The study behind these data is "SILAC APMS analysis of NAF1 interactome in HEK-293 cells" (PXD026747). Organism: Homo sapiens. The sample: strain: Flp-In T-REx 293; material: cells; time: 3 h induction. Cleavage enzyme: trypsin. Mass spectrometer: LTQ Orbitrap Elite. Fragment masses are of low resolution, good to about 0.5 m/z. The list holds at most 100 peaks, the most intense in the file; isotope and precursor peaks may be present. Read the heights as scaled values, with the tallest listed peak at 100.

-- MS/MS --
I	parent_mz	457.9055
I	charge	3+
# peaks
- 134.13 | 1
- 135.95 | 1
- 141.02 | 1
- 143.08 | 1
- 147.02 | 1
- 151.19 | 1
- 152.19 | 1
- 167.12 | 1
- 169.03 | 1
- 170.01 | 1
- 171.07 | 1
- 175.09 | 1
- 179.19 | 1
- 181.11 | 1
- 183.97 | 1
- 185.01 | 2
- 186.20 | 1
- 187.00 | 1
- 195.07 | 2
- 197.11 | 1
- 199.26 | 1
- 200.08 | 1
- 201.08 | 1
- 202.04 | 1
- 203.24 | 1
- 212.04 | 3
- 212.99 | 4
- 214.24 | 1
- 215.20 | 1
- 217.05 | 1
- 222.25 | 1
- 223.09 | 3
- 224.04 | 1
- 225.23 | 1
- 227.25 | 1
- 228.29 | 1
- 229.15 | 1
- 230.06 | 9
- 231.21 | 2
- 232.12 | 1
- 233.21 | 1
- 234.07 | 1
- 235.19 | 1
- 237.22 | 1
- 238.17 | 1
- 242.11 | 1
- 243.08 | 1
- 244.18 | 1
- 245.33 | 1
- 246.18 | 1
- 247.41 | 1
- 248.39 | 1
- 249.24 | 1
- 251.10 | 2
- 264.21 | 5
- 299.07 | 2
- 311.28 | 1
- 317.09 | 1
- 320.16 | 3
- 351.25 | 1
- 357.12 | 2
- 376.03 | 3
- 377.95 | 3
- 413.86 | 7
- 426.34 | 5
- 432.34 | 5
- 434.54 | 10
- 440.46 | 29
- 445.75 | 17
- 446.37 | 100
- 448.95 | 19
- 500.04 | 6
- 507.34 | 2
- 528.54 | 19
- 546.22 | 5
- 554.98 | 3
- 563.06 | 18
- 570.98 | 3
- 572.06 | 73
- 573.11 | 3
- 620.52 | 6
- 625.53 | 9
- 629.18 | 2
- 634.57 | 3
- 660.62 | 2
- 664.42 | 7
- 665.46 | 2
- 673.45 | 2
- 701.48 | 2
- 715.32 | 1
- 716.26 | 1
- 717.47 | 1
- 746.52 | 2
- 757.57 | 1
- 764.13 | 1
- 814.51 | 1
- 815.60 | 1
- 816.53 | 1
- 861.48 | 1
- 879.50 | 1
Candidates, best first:
1) DNSGMIDK(+4)NELK(+4) (99%)
PTMs: a SILAC label on K8 and a SILAC label on K12; Molecular formula: C55H86[2H]8N16O22S; Theoretical neutral mass: 1370.6951 Da; Mass error: -0.3 ppm; Explained intensity: 36%; Protein match: Programmed cell death protein 6 (PDCD6, O75340); Location: 105-116; Species: Homo sapiens; Precursor neutral mass: 1370.695 Da; Order not fixed by the main ion series: D7-E10, L11-K12
Interpreted peaks:
b2-H2O: 212.04
b2-NH3: 212.99
b2: 230.06
y2: 264.21
y6++: 377.95
y7++: 434.54
y8++: 500.04
y9++: 528.54
b10++: 554.98
y10-H2O++: 563.06
y10++: 572.06
y11++: 629.18